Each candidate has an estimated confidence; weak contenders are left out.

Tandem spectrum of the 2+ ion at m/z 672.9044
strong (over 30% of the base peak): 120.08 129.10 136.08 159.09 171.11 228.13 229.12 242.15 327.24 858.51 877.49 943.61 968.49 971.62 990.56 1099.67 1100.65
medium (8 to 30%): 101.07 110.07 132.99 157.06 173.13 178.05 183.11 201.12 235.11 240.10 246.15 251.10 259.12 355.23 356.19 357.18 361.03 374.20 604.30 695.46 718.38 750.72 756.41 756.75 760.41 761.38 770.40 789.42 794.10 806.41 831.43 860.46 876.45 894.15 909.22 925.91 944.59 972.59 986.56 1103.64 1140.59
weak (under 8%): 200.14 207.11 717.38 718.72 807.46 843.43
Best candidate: LGALLARYIQQV
Match probability: 0.99
Mods: none
Theoretical neutral mass: 1343.7925 Da
Precursor error: +1.3 ppm
Bond coverage: 8 of 11
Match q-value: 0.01
Protein: Cholecystokinin (Cck, P09240)
Protein's organism: Mus musculus
Precursor neutral mass: 1343.794 Da
What each peak is:
* 101.07 = immonium Q
* 136.08 = immonium Y
* 171.11 = b2+
* 228.13 = y2-H2O+
* 229.12 = y2-NH3+
* 242.15 = b3+
* 246.15 = y2+
* 327.24 = a4+
* 355.23 = b4+
* 356.19 = y3-H2O+
* 357.18 = y3-NH3+
* 374.20 = y3+
* 695.46 = b7+
* 858.51 = b8+
* 860.46 = y7-NH3+
* 877.49 = y7+
* 1099.67 = b10+

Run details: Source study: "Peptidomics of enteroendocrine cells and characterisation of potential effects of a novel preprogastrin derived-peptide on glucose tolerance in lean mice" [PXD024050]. Species sampled: Mus musculus. The samples were not digested with a protease. Instrument of acquisition: Q Exactive.